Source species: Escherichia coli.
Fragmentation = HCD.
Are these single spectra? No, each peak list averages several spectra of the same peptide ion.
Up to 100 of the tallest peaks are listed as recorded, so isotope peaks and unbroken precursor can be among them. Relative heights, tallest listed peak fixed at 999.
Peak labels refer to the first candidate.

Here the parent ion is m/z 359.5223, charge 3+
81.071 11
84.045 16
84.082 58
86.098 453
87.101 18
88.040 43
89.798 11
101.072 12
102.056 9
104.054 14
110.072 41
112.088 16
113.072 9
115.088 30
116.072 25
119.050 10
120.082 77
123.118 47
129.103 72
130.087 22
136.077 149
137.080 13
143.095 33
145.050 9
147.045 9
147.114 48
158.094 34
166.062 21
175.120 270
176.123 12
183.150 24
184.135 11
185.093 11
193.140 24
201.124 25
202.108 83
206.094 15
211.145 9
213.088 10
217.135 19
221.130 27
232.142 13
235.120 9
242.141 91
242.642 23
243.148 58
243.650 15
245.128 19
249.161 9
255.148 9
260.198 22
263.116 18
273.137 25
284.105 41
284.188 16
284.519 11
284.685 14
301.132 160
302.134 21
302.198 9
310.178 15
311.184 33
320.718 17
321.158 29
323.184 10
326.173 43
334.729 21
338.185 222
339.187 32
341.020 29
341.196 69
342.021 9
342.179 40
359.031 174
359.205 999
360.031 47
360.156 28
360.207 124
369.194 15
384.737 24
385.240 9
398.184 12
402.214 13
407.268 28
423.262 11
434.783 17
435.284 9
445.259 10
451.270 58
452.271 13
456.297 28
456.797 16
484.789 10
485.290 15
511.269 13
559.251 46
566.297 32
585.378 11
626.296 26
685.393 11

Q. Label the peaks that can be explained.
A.
86.098,immonium L/I
87.101,immonium L/I iso1
88.040,immonium D
110.072,immonium H
112.088,immonium R-17
136.077,immonium Y
137.080,immonium Y iso1
158.094,y1-17
175.120,y1
176.123,y1 iso1
183.150,PL-28 internal
211.145,PL internal
235.120,HP internal
273.137,a2
301.132,b2
302.134,b2 iso1
321.158,y2-17
326.173,PLD internal
338.185,y2
339.187,y2 iso1
398.184,b3
451.270,y3
452.271,y3 iso1
511.269,b4
566.297,y4
626.296,b5

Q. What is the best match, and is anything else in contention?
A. YHPLDIYR (very strong)